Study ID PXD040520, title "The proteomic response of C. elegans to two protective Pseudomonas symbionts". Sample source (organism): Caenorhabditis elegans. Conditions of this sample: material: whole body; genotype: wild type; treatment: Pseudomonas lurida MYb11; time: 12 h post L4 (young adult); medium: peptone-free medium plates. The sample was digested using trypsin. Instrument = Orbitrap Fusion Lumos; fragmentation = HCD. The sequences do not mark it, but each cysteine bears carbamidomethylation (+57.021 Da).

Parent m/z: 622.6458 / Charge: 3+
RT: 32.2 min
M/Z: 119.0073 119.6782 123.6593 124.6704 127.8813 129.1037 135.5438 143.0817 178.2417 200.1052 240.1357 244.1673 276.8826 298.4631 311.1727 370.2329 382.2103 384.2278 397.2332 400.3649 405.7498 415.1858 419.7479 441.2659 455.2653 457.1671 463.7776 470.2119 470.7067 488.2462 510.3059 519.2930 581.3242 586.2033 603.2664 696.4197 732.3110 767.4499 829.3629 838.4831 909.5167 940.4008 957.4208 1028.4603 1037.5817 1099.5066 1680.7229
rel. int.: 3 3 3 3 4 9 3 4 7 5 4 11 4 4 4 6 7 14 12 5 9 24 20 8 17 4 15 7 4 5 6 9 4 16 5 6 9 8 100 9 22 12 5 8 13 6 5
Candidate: KEAKPAAAAAQPEDDEPK
Estimated confidence: 90%
Chemical formula: C79H128N22O30
Precursor error: -0.6 ppm
Share of listed intensity explained: 75%
Bonds covered: 7 of 17
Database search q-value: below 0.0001
Measured neutral mass: 1864.916 Da
Annotated peaks: 129.1037 is y1-H2O, 143.0817 is internal AA, 200.1052 is internal AQ, 240.1357 is b2-H2O, 244.1673 is y2, 311.1727 is b3-H2O, 382.2103 is internal PAAAA, 384.2278 is b8^2, 415.1858 is y7^2, 419.7479 is b9^2, 455.2653 is b10^2, 470.2119 is y8-H2O^2, 470.7067 is y8-NH3^2, 519.2930 is b11^2, 586.2033 is internal PEDDE, 603.2664 is y5, 732.3110 is y6, 767.4499 is b8, 829.3629 is y7, 838.4831 is b9, 909.5167 is b10, 940.4008 is y8-NH3, 957.4208 is y8, 1028.4603 is y9, 1037.5817 is b11, 1099.5066 is y10